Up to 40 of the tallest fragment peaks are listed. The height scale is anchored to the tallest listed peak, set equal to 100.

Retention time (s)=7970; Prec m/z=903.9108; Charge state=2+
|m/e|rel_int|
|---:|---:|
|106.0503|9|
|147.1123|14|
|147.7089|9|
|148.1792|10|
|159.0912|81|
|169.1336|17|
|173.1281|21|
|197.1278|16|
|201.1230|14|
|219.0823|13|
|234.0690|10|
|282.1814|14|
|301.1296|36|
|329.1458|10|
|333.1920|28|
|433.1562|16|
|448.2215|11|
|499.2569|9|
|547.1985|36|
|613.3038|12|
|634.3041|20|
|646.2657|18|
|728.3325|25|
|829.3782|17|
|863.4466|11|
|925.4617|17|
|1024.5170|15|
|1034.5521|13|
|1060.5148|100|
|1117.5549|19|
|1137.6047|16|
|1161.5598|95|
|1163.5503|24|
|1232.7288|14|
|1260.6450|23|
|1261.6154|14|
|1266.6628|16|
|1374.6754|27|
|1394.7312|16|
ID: DMWNVTPTDLWDWK
Probability: 0.99
Modified residues: none
Monoisotopic mass: 1805.8083 Da
Error: -0.7 ppm
Bond coverage: 8 of 13
Protein match: Ribonucleoside-diphosphate reductase large subunit (RRM1, P23921)
Protein positions: 569-582
Precursor neutral mass: 1805.807 Da
Cleavage: one end was not made by the enzyme
Residues the ladder does not order: D1-W3, P7-L10
Peak assignments:
| m/z | ion |
|---|---|
| 147.1123 | y1 |
| 159.0912 | immonium W |
| 173.1281 | VT-CO internal |
| 201.1230 | VT internal |
| 219.0823 | a2 |
| 301.1296 | WN internal |
| 333.1920 | y2 |
| 433.1562 | b3 |
| 448.2215 | y3 |
| 547.1985 | b4 |
| 613.3038 | PTDLW internal |
| 634.3041 | y4 |
| 646.2657 | b5 |
| 728.3325 | PTDLWD internal |
| 1060.5148 | y8 |
| 1161.5598 | y9 |
| 1260.6450 | y10 |
| 1374.6754 | y11 |

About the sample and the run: The sample under study is from Homo sapiens. Sample details: strain: HEK293T; material: cells; genotype: overexpression of FLAG-tagged LARS; extract: anti-FLAG affinity purification, in-gel digest of LARS band. The peptides come from proteins digested with trypsin. Analysis was carried out on Orbitrap Eclipse.